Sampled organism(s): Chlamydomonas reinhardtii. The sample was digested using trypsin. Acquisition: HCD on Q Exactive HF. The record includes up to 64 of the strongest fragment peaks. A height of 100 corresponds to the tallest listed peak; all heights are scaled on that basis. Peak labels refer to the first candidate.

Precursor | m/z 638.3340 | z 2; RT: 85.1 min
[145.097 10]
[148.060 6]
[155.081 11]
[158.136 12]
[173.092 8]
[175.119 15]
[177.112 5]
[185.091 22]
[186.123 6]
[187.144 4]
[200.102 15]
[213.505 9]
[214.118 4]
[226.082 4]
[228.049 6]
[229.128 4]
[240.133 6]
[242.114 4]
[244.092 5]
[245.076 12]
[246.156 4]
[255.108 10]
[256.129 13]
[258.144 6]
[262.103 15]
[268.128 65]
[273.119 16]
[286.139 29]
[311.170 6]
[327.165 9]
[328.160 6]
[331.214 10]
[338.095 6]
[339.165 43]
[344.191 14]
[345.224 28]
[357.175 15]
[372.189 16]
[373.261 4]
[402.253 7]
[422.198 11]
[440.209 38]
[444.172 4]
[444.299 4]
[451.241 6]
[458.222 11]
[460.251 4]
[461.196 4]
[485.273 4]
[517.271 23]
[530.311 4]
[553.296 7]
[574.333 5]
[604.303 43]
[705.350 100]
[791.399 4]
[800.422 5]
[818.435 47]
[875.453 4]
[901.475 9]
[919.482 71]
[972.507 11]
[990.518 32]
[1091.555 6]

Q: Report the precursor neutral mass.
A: Mass (neutral) 1274.653 Da, computed as (m/z − 1.00728) × 2.

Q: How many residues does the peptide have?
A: Length: 13 residues.

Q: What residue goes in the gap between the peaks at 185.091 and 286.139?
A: A gap of 101.048 fits threonine (T), residue mass 101.048.

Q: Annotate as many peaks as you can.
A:
175.119,y1
246.156,y2
345.224,y3
460.251,y4
517.271,y5
604.303,y6
705.350,y7
818.435,y8
919.482,y9
990.518,y10
185.091,b2
286.139,b3
357.175,b4
458.222,b5
229.128,y2-NH3
800.422,y8-H2O
901.475,y9-H2O
451.241,y9-H2O^2
972.507,y10-H2O
268.128,b3-H2O
339.165,b4-H2O
440.209,b5-H2O
553.296,b6-H2O
258.144,a3
145.097,internal AT-CO
155.081,internal AT-H2O
173.092,internal AT

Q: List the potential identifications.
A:
1. [+42.0106]-AATATLTSGDVAR (very strong, 99%)

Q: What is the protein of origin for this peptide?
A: Replication protein A subunit (CHLRE_16g651000v5, A8J9G7), residues 2 to 14.

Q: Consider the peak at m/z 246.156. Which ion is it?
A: The peak at m/z 246.156 is assigned to y2, which represents the last 2 residues (AR), charge 1+.